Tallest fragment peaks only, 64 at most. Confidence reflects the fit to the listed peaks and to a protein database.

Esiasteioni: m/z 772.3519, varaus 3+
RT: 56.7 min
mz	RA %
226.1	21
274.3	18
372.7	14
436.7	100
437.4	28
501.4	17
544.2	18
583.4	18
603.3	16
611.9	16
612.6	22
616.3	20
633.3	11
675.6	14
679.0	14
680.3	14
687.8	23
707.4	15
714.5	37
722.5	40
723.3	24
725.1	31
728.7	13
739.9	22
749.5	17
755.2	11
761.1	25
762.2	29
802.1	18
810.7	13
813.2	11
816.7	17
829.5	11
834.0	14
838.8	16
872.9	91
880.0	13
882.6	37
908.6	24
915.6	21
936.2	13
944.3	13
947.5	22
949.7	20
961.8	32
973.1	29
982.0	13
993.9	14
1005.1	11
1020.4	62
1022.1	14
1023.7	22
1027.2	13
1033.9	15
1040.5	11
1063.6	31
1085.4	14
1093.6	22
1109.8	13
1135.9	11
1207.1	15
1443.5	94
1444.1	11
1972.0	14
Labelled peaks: y(7)²⁺ at 436.7 | y(10)²⁺ at 583.4 | y(11)²⁺ at 611.9 | b(5) at 633.3 | b(13)²⁺ at 722.5 | y(13)²⁺ at 749.5 | y(7) at 872.9 | b(16)²⁺ at 908.6 | b(8)-H2O at 947.5 | y(17)²⁺ at 949.7 | y(18)-H2O²⁺ at 1005.1 | b(19)²⁺ at 1085.4 | b(9) at 1093.6 | b(13) at 1443.5
Match: [Acetyl]-MDEQSQGM[Oxidation]QGPPVPQFQPQK (prob. 0.85)
Chemical formula: C98H151N27O34S2 | Error: -0.8 ppm | Intensity explained: 34% | Cleavages seen: 8 of 19 | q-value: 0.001 | Protein: Serine/threonine-protein kinase Nek7 (NEK7, Q8TDX7) | Species: Homo sapiens | Measured neutral mass: 2314.034 Da | Order not fixed by the main ion series: M1-E3, Q4-S5, Q6-G7, M8-Q9, P11-V13, P14-F16, Q17-Q19

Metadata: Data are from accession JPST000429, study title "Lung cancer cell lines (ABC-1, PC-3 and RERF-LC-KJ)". Derived from Homo sapiens. Sample details: strain: PC-3; material: cells; health: lung adenocarcinoma. For digestion, trypsin was used. Instrument: LTQ Orbitrap (fragmentation by CID). The fragment scans are low resolution (about ±0.5 m/z).